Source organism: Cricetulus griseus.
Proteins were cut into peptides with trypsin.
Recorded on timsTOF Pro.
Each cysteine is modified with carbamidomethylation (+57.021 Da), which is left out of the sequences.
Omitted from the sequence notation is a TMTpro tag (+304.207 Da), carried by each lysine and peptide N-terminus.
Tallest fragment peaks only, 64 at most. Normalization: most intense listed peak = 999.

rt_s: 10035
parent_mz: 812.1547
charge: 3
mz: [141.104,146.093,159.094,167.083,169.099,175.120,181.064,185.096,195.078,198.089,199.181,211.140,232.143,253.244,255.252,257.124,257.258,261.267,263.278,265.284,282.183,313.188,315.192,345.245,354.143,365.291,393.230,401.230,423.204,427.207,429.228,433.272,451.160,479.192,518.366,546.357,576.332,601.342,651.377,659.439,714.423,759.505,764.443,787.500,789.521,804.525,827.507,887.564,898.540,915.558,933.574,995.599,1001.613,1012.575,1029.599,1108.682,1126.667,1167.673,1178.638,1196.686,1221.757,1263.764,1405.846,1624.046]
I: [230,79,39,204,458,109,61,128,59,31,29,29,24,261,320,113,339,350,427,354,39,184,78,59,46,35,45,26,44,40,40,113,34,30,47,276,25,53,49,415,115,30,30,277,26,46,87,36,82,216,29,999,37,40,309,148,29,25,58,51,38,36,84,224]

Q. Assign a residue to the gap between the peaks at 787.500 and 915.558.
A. The gap equals 128.058 and corresponds to glutamine (Q), which has a residue mass of 128.059.

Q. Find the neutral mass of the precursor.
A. 2433.442 Da, the result of (m/z minus 1.00728) times 3.

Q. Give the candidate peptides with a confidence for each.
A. QIIQQNPSLLPALLQQIGR [secure]

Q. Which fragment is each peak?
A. 175.120: y_1 | 232.143: y_2 | 257.124: QQ internal | 282.183: LPA internal | 433.272: b_1 | 518.366: a_2 | 546.357: b_2 | 601.342: y_5 | 651.377: PALLQQ internal | 659.439: b_3 | 714.423: y_6 | 759.505: a_4 | 787.500: b_4 | 827.507: y_7 | 887.564: a_5 | 898.540: y_8 | 915.558: b_5 | 995.599: y_9 | 1012.575: b_6-NH3 | 1029.599: b_6 | 1108.682: y_10 | 1126.667: b_7 | 1221.757: y_11 | 1405.846: y_13

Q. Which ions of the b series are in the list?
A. b1, b2, b3, b4, b5, b6 and b7.

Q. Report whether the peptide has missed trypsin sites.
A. None present.

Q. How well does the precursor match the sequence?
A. Compared with the calculated m/z (812.1537), the error amounts to +1.3 ppm.